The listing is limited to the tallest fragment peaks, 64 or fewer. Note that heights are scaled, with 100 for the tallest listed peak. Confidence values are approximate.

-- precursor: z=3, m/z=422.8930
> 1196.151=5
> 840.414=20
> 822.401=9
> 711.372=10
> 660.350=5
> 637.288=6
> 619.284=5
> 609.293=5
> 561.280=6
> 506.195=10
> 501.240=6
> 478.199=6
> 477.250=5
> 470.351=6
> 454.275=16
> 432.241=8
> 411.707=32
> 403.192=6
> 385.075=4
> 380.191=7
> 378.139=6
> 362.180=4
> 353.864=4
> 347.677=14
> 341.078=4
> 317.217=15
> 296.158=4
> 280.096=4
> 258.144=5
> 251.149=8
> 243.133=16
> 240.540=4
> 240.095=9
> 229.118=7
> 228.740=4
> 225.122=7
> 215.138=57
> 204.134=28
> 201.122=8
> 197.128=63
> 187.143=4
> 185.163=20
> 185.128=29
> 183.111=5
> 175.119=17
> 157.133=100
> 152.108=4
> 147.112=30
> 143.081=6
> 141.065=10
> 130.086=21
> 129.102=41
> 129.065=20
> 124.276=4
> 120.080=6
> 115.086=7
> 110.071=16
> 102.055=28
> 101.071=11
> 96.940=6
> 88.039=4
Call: ELALEQEHLGK
Conf.: high, 99%
Chemical formula: C55H91N15O19
Precursor mass error: -3.5 ppm
Explained intensity: 47%
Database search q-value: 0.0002
From protein: Chaperone protein ClpB (clpB, A0A0K2GCG7)
Taxon: Nitrospira moscoviensis
Precursor neutral mass: 1265.657 Da
Order not fixed by the main ion series: E1-L2, Q6-E7
Identified fragments:
  215.138 a_2
  129.102 y_1-H2O
  411.707 y_7-H2O^2+
  147.112 y_1
  102.055 a_1
  204.134 y_2
  130.086 y_1-NH3
  840.414 y_7
  110.071 H immonium
  454.275 y_4
  243.133 b_2
  317.217 y_3
  347.677 y_6-NH3^2+
  101.071 Q immonium
  711.372 y_6
  822.401 y_7-H2O
  225.122 b_2-H2O
  380.191 int EHL
  477.250 y_8^2+
  362.180 int EHL-H2O
  296.158 b_3-H2O

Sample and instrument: The sample was prepared from Nitrospira moscoviensis. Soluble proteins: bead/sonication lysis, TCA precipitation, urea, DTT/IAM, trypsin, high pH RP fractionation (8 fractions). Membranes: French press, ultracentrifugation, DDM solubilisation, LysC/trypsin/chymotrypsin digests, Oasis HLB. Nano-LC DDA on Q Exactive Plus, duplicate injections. Recorded for this sample: run type: fraction series; strain: M-1; genome: NZ_CP011801.1; material: cells; medium: NOB mineral salts medium with nitrite; setting: membrane bioreactor, steady state; extract: soluble protein fraction, high pH reversed-phase fractionated; fraction: high pH fraction 2. The peptides result from digestion with trypsin.